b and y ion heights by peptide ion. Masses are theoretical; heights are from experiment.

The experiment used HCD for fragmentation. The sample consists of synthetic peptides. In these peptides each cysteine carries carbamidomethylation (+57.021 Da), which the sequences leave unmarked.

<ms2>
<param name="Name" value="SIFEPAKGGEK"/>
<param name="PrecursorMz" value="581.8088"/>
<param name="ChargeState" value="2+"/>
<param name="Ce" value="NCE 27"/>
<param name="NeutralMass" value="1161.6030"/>
<peak_mz>147.113 201.123 343.695 348.192 390.198 408.217 477.234 481.751 518.293 538.293 589.330 686.383 815.426 962.494 1016.505</peak_mz>
<height>51 325 141 196 57 22 77 573 34 44 23 1000 272 714 44</height>
<label>"y1" "b2" "y7++" "b3" "y4" "y8++" "b4" "y9++" "y5" "y10++" "y6" "y7" "y8" "y9" "b10"</label>
</ms2>

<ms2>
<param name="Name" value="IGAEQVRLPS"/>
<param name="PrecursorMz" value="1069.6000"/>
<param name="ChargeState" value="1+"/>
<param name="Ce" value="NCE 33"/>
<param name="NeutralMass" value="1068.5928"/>
<peak_mz>171.113 203.103 242.150 316.187 371.193 472.288 499.251 571.356 598.320 699.415 754.421 828.457 867.505 899.495 956.516 964.557</peak_mz>
<height>43 97 90 49 176 123 228 94 163 395 1000 25 313 31 47 120</height>
<label>"b2" "y2" "b3" "y3" "b4" "y4" "b5" "y5" "b6" "y6" "b7" "y7" "b8" "y8" "y9" "b9"</label>
</ms2>

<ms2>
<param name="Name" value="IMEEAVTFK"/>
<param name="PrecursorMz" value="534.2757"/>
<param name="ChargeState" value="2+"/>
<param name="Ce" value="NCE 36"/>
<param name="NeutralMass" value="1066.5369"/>
<peak_mz>147.113 245.132 294.181 374.174 395.229 494.297 565.334 694.377 823.420 954.460</peak_mz>
<height>349 223 442 37 1000 236 344 340 815 443</height>
<label>"y1" "b2" "y2" "b3" "y3" "y4" "y5" "y6" "y7" "y8"</label>
</ms2>

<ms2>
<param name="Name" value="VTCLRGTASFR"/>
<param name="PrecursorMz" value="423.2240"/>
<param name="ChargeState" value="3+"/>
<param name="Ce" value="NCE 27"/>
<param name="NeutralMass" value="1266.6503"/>
<peak_mz>175.119 201.123 397.717 409.219 454.259 480.257 534.274 584.798 638.326</peak_mz>
<height>32 69 16 18 83 17 668 1000 22</height>
<label>"y1" "b2" "y7++" "y3" "y8++" "y4" "y9++" "y10++" "y6"</label>
</ms2>

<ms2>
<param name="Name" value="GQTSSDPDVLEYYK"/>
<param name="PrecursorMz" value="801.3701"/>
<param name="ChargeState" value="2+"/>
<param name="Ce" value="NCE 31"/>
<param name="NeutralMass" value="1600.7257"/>
<peak_mz>147.113 186.087 287.135 310.176 473.239 513.761 602.282 715.366 814.435 929.461 1026.514 1141.541 1228.573 1315.605 1416.653</peak_mz>
<height>114 514 164 186 236 72 194 184 134 64 1000 244 282 244 225</height>
<label>"y1" "b2" "b3" "y2" "y3" "y8++" "y4" "y5" "y6" "y7" "y8" "y9" "y10" "y11" "y12"</label>
</ms2>

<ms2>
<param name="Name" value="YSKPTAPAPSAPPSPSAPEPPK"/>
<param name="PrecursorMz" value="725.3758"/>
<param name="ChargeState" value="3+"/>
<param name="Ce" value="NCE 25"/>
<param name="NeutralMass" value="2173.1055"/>
<peak_mz>171.113 244.166 251.103 284.160 341.218 373.198 379.198 408.716 411.721 455.237 457.243 476.250 500.759 503.764 536.277 552.290 567.314 577.298 584.803 587.809 631.325 633.330 638.351 648.335 676.846 679.851 715.370 725.372 725.383 745.388 763.896 799.415 804.407 816.425 822.436 898.465 909.468 913.478 917.455 1000.510 1006.520 1071.547 1103.573 1174.610 1261.642 1352.684 1358.695 1429.732</peak_mz>
<height>1 6 6 2 63 5 7 17 18 2 12 3 31 20 40 1000 14 3 23 24 3 3 2 33 7 67 2 15 15 8 7 5 3 97 50 8 18 1 4 19 131 240 228 7 10 5 4 1</height>
<label>"y3++" "y2" "b2" "y5++" "y3" "b7++" "b3" "b8++" "y8++" "y9++" "b9++" "b4" "b10++" "y10++" "b11++" "y11++" "y5" "b5" "b12++" "y12++" "y13++" "b13++" "y6" "b6" "b14++" "y14++" "y15++" "b15++" "y7" "b7" "y16++" "y17++" "b17++" "b8" "y8" "y19++" "y9" "b9" "b19++" "b10" "y10" "b11" "y11" "y12" "y13" "b14" "y14" "y15"</label>
</ms2>

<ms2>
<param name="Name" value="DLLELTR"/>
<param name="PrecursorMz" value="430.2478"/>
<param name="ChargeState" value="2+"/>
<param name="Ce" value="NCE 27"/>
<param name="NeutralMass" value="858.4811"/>
<peak_mz>175.119 229.118 259.650 276.167 316.192 342.202 372.734 389.251 471.245 518.293 584.329 631.377 744.461</peak_mz>
<height>57 462 1 73 79 53 5 339 16 760 1 1000 3</height>
<label>"y1" "b2" "y4++" "y2" "y5++" "b3" "y6++" "y3" "b4" "y4" "b5" "y5" "y6"</label>
</ms2>